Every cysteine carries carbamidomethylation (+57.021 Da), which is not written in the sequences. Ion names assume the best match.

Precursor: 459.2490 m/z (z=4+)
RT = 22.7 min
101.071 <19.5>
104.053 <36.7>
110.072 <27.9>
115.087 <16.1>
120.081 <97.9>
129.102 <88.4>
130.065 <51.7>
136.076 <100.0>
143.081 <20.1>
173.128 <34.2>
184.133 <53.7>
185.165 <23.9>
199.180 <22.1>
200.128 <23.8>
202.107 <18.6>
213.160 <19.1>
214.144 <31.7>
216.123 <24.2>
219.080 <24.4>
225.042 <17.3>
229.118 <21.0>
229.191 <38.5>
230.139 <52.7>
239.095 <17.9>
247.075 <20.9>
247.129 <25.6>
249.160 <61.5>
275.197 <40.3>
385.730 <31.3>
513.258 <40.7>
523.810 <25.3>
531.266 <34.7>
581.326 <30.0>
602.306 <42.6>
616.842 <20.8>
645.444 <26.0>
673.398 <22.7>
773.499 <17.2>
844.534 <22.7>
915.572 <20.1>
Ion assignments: 645.444 -> y5, 773.499 -> y6, 844.534 -> y7, 915.572 -> y8, 523.810 -> y9++, 581.326 -> y10++, 616.842 -> y11++, 531.266 -> b4, 602.306 -> b5, 129.102 -> y1-H2O, 513.258 -> b4-H2O, 101.071 -> immonium Q, 104.053 -> immonium M
Peptide matches:
  RSWTAADMAAQITKRK (99%)
Modifications: none
Elemental formula: C78H132N26O23S
Calculated mass: 1832.9679 Da
Mass error: -0.6 ppm
Explained intensity: 31%
Cleavages seen: 8 of 15
Measured neutral mass: 1832.967 Da
Residues the ladder does not order: R1-T4, I12-K16

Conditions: The sample derives from Homo sapiens. Recorded for this sample: strain: EBV-transformed B-lymphoblastoid cell line; material: cells; medium: RPMI with 10% fetal calf serum; extract: HLA-DQ bound peptides, anti-DQ affinity purification and acid elution; method: nano-LC C18, Q Exactive data-dependent acquisition, positive mode. The spectra were recorded with HCD fragmentation.